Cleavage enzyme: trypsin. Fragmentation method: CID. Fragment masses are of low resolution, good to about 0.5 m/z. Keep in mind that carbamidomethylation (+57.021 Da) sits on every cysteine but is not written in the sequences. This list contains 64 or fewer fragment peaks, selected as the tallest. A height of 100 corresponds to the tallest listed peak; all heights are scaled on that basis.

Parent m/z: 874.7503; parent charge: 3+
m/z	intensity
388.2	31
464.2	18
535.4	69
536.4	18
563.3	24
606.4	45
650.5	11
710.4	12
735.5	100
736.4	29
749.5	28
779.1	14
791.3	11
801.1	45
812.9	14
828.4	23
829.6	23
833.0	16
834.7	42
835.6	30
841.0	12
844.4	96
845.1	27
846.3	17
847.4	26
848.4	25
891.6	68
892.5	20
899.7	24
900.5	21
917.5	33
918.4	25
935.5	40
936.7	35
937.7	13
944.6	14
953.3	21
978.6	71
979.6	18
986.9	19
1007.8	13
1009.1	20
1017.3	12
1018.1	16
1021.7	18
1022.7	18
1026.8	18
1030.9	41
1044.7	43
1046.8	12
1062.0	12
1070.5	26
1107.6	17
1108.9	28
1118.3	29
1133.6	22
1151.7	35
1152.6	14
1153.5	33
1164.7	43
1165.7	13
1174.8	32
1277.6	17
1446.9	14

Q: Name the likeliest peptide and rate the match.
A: WNYVSTLASEGSYGESGVEAFIQK (prob. 99%)

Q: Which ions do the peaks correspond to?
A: 388.2 (y3+) | 464.2 (b3+) | 535.4 (y4+) | 536.4 (y4+ iso1) | 563.3 (b4+) | 606.4 (y5+) | 650.5 (b5+) | 735.5 (y6+) | 749.5 (b14-H2O++) | 801.1 (y15++) | 834.7 (y7+) | 844.4 (y16++) | 891.6 (y8+) | 892.5 (y8+ iso1) | 917.5 (b8-H2O+) | 935.5 (b8+) | 944.6 (b18++) | 978.6 (y9+) | 979.6 (y9+ iso1) | 1009.1 (b19++) | 1021.7 (y20-H2O++) | 1030.9 (y20++) | 1044.7 (b20++) | 1107.6 (y10+) | 1118.3 (b21++) | 1133.6 (b10-H2O+) | 1151.7 (b10+) | 1152.6 (b10+ iso1) | 1164.7 (y11+) | 1165.7 (y11+ iso1) | 1174.8 (b22++) | 1277.6 (b12-H2O+)